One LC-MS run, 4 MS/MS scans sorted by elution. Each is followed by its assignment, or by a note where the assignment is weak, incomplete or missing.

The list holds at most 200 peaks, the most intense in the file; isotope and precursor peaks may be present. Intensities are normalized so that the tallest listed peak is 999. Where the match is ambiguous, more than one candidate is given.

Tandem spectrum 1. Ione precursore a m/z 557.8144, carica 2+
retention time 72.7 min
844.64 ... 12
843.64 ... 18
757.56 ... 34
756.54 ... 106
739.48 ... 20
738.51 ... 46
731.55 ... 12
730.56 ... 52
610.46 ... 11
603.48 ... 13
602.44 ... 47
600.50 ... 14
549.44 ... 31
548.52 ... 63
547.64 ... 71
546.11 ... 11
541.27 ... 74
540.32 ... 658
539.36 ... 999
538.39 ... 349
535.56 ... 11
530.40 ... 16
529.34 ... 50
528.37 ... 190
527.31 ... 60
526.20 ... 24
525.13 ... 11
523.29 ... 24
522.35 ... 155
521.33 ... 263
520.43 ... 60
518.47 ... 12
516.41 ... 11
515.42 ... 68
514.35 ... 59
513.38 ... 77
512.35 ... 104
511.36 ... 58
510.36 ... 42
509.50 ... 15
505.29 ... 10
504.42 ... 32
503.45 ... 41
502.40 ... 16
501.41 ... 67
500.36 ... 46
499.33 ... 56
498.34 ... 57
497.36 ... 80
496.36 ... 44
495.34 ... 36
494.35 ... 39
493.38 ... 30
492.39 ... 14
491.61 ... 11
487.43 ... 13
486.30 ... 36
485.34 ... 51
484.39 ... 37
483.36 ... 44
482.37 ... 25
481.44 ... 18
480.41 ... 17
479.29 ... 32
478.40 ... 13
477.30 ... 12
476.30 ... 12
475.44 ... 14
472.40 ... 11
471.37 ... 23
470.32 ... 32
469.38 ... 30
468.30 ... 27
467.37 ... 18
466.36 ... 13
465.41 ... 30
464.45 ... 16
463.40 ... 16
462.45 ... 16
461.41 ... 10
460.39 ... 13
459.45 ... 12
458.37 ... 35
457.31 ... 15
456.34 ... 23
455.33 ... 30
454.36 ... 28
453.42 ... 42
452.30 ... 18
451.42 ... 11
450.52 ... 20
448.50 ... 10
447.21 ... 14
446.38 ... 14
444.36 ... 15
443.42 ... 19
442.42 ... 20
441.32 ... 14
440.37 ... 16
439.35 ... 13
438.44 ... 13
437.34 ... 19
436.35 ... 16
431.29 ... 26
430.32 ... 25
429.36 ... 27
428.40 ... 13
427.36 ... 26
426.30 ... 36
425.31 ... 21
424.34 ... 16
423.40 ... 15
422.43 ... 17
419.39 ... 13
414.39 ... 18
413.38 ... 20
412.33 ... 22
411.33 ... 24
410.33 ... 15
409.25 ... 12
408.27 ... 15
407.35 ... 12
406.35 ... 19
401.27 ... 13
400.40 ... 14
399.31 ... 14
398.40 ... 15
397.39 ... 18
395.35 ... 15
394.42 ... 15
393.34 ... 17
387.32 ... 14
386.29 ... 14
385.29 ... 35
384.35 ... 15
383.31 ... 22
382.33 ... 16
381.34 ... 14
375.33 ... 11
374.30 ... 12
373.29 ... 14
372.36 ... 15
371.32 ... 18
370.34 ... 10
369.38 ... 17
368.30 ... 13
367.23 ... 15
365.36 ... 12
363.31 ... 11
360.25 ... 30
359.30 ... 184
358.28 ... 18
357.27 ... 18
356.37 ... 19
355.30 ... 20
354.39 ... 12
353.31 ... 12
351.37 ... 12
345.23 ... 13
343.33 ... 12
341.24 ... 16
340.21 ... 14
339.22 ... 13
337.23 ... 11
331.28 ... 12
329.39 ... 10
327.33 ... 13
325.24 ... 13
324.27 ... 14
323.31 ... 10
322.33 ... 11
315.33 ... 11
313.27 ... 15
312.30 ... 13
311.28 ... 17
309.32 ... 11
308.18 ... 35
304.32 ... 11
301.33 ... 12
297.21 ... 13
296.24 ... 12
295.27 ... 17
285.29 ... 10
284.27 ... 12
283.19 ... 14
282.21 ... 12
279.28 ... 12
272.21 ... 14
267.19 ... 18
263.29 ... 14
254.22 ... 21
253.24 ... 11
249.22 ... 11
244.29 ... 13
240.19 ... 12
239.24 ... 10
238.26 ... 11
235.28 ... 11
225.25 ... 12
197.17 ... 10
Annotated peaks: 756.54 is y6, 359.30 is b4, 602.44 is b6 +KD, 383.31 is y3-NH3, 738.51 is y6-H2O, 469.38 is b5-H2O, 470.32 is b5-NH3, 360.25 is b4 isotope, 603.48 is b6 isotope, 739.48 is y6-H2O isotope, 757.56 is y6 isotope
ID: LGTSKDLQPR, 65% / AIRDAKTPDK, 10%

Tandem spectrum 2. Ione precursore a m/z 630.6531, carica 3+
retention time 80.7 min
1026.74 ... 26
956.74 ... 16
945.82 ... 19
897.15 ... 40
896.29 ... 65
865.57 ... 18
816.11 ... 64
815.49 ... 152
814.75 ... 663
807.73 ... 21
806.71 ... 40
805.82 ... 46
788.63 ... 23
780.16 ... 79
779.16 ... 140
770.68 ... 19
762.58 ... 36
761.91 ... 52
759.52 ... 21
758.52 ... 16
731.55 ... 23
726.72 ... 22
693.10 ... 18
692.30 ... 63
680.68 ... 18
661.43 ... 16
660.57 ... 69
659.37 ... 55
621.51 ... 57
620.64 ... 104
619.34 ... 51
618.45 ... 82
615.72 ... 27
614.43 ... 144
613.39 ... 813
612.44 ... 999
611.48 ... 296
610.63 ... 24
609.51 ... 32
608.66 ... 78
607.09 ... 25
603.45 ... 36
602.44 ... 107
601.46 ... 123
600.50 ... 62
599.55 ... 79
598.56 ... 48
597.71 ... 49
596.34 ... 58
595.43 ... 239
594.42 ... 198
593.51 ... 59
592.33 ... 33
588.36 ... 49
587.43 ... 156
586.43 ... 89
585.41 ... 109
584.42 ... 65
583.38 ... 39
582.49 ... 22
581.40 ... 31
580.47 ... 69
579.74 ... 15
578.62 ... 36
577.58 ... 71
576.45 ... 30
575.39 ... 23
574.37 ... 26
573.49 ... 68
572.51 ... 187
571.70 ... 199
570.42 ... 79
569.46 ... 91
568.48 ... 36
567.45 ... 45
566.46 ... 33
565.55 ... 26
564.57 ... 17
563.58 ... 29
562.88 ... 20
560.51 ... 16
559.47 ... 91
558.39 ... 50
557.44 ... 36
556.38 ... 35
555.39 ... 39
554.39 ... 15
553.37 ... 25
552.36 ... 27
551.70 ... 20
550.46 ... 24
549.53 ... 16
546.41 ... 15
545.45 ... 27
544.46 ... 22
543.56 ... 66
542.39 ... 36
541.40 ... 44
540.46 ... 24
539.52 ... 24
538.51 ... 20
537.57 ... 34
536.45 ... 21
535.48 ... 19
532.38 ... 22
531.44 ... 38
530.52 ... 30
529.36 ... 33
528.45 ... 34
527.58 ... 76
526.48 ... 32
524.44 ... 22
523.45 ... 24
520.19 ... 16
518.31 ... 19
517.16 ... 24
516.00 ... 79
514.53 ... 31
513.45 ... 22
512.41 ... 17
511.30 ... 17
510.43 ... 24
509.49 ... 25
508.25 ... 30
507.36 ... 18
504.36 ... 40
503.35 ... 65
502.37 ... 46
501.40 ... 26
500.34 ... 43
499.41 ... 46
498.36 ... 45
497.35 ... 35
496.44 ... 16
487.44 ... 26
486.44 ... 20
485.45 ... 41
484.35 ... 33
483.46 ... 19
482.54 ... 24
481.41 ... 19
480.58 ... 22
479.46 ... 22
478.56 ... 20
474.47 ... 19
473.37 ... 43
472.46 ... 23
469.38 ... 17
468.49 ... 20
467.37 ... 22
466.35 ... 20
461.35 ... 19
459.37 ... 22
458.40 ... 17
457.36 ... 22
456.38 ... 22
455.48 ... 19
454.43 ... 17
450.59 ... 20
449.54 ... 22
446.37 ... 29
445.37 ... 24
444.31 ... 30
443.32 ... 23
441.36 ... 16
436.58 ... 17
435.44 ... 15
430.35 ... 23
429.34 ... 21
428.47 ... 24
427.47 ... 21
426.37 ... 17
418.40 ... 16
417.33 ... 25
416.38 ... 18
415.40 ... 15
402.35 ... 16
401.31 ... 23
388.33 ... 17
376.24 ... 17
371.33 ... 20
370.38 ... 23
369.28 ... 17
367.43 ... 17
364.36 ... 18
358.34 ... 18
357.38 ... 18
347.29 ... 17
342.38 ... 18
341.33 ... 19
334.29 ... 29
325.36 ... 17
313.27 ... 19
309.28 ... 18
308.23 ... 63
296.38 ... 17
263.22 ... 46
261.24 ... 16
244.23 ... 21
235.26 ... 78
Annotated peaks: 618.45 is y5, 814.75 is b20++, 601.46 is y14++ or b16++
ID: MAAAAMAAAAGGGAGAARSLSR, 70%

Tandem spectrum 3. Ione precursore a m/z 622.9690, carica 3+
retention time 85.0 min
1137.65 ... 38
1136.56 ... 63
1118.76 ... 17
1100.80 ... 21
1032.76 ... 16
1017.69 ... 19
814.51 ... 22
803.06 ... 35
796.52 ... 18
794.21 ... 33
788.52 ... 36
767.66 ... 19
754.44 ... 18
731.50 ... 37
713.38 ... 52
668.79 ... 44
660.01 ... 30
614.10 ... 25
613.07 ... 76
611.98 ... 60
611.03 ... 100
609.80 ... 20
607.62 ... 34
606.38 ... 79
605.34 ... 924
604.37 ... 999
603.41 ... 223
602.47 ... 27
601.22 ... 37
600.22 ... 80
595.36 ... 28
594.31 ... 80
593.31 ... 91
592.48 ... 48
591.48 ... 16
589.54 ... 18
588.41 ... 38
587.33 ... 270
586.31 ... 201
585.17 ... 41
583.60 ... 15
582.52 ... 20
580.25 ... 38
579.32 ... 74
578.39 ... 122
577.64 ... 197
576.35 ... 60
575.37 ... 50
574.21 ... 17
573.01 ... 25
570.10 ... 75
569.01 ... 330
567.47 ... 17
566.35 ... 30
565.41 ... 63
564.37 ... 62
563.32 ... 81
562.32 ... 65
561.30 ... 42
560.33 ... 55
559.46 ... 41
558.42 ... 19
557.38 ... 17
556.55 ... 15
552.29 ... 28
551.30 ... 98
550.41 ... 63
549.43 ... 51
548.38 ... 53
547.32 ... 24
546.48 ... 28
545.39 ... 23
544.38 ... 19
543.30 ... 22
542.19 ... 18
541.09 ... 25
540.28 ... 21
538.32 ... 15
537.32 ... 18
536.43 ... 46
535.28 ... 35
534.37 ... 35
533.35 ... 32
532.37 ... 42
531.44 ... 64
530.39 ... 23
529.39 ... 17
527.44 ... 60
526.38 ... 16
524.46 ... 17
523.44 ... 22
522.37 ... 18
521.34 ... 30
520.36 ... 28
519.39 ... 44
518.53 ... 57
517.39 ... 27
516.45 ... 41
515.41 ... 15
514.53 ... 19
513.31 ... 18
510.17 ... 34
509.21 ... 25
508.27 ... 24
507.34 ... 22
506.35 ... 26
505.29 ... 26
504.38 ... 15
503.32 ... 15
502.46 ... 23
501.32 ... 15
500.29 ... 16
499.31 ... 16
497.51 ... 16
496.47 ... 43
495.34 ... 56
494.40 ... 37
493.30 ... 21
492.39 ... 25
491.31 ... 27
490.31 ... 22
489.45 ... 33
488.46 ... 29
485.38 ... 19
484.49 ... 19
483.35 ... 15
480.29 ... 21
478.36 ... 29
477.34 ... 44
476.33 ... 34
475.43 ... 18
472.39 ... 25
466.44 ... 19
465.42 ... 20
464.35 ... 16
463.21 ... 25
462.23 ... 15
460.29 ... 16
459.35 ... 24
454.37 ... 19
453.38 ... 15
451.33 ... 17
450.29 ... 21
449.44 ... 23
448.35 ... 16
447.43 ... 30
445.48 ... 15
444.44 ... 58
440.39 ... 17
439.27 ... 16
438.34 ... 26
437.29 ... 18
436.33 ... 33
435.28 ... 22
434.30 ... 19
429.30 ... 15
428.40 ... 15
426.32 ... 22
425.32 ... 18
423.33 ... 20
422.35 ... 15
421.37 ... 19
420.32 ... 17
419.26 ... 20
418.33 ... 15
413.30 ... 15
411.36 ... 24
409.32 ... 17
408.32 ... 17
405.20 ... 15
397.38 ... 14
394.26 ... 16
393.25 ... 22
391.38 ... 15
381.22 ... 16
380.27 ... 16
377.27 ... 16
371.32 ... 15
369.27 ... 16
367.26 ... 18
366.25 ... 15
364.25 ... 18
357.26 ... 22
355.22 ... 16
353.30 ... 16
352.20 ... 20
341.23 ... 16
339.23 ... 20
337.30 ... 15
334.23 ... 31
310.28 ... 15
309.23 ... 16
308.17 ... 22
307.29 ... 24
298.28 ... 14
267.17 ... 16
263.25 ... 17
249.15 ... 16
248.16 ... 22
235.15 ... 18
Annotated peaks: 1136.56 is y10, 569.01 is y10++, 603.41 is b6, 1137.65 is y10 isotope
ID: SAELSDQGKTTTDEEKK, 90%

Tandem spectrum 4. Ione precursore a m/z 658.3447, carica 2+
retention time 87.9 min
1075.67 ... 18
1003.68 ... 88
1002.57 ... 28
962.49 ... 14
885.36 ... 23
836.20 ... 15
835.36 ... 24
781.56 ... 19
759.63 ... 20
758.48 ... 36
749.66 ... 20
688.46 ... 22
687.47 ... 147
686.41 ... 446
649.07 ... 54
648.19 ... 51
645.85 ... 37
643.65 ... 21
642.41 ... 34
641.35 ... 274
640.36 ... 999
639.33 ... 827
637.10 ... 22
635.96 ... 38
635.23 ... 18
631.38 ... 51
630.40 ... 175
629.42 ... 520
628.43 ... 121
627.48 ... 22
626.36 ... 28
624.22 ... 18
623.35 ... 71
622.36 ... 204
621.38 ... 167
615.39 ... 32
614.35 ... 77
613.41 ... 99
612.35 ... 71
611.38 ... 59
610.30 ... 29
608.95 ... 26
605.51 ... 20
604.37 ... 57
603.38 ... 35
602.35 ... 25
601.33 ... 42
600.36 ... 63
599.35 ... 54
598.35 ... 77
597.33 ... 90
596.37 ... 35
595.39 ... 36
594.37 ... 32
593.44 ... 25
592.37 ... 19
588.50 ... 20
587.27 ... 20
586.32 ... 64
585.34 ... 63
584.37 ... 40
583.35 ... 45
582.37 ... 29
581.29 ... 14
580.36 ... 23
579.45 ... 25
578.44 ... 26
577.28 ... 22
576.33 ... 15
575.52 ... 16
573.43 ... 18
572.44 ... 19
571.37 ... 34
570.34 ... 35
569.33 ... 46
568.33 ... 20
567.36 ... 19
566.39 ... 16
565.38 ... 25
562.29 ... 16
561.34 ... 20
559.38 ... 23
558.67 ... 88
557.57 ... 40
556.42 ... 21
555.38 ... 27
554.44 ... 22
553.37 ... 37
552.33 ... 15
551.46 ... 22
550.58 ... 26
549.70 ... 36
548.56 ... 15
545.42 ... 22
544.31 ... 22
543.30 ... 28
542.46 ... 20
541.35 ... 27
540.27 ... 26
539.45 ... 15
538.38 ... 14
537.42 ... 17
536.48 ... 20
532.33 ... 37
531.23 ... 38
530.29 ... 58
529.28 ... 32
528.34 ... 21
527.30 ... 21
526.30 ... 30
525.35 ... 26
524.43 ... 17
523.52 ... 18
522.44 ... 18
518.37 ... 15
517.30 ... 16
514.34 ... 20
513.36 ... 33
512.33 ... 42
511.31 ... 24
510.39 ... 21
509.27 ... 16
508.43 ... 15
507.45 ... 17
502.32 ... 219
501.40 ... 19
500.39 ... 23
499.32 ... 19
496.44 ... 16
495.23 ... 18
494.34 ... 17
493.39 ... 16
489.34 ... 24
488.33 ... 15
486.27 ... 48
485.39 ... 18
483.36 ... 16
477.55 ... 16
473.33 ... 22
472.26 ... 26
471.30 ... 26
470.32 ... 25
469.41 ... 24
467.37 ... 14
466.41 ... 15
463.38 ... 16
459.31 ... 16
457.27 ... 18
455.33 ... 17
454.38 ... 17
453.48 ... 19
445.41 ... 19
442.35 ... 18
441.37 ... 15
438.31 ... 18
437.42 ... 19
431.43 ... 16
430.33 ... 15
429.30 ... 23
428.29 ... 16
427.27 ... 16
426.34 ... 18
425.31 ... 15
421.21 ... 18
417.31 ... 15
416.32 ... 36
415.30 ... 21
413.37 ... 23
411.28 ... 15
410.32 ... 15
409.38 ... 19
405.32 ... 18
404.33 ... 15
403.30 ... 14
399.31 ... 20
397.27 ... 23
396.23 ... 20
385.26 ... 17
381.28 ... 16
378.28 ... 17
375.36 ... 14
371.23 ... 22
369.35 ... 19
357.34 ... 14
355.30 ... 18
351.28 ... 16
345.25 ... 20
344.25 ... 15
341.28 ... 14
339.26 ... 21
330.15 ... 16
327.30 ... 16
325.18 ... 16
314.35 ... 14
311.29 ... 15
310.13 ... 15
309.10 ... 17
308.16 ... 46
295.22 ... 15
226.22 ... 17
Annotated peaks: 416.32 is y3 +QLR, 629.42 is y5 +GR, 758.48 is y6 +E, 429.30 is b4, 541.35 is b5-NH3, 630.40 is y5 isotope, 759.63 is y6 isotope
ID: NSAREEGRQLR, 90%

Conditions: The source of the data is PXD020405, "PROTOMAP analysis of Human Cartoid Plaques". Species sampled: Homo sapiens. 100 µg protein extract separated on 10% SDS-PAGE; each lane cut into 22 bands, in-gel trypsin digestion; label-free LC-MS/MS on LTQ or LTQ Orbitrap Velos. The sample: material: carotid atherosclerotic plaque tissue; clinical group: carotid atherosclerosis; method: SDS-PAGE in-gel tryptic digest, label-free LC-MS/MS; fraction: gel band 18. Protein cleavage by trypsin. The fragmentation method was CID. Fragments were measured at unit resolution, so match them within 0.5 m/z.